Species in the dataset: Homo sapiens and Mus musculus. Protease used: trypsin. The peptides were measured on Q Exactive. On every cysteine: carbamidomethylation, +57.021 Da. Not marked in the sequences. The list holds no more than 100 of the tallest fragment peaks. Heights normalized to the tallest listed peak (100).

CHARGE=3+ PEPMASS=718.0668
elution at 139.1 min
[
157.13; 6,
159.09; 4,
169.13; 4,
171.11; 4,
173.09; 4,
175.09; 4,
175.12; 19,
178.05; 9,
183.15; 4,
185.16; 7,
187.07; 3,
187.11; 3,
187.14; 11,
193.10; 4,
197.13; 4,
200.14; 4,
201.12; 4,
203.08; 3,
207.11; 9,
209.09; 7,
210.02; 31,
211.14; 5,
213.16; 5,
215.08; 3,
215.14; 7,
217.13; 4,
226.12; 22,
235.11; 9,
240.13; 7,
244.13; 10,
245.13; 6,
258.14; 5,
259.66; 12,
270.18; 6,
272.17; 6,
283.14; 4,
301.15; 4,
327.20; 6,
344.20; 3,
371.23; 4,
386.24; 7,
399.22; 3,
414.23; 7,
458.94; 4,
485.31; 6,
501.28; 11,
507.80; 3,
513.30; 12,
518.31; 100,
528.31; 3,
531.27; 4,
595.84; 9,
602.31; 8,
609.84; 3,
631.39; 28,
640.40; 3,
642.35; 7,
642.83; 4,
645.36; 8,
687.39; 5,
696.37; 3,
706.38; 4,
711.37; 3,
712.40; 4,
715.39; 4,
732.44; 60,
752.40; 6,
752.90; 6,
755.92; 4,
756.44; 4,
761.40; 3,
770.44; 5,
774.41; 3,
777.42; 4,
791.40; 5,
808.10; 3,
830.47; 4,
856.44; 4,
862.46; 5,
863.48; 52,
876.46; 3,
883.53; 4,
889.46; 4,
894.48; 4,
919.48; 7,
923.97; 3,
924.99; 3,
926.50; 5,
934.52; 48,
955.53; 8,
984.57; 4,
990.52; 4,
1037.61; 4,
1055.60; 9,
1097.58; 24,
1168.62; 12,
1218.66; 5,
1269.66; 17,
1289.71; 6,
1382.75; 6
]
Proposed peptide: DKGLVEKLTAYAMTIPFVR, near certain
PTMs: none
Formula: C99H162N24O27S
Calculated monoisotopic mass: 2151.1762 Da
Explained intensity: 75%
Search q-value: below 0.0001
Protein match: Trifunctional enzyme subunit alpha, mitochondrial (HADHA, P40939)
Neutral mass: 2151.179 Da
Order not shown by the fragments: D1-K2, P16-V18
Annotation: y4 = 518.31 | y6 = 732.44 | y7 = 863.48 | y8 = 934.52 | y5 = 631.39 | y9 = 1097.58 | b2-H2O = 226.12 | y1 = 175.12 | y11 = 1269.66 | y10 = 1168.62 | b5 = 513.30 | y4++ = 259.66 | y4-NH3 = 501.28 | internal LT-CO = 187.14 | b2 = 244.13 | internal AY-CO = 207.11 | internal AY = 235.11 | b10 = 1055.60 | b12++ = 645.36 | internal EK-H2O = 240.13 | internal LT = 215.14 | a4 = 386.24 | internal LV-CO = 185.16 | b6 = 642.35 | b4 = 414.23 | b14-NH3++ = 752.90 | internal PF = 245.13 | b12 = 1289.71 | y12 = 1382.75 | b14-H2O++ = 752.40 | a5 = 485.31 | internal GLV = 270.18 | b7 = 770.44 | b11 = 1218.66 | internal EK = 258.14 | internal LV = 213.16 | internal IP = 211.14 | b3-H2O = 283.14 | internal GL = 171.11 | internal TA = 173.09 | internal EKL = 371.23 | b9 = 984.57 | internal AM-CO = 175.09 | y13++ = 755.92 | b3 = 301.15 | internal PF-CO = 217.13 | b8 = 883.53 | b10-H2O = 1037.61 | internal LT-H2O = 197.13 | internal IP-CO = 183.15 | precursor-NH3+++ = 712.40 | internal AM = 203.08 | b14++ = 761.40 | internal GLVE = 399.22 | internal PFV = 344.20 | b10++ = 528.31 | b11++ = 609.84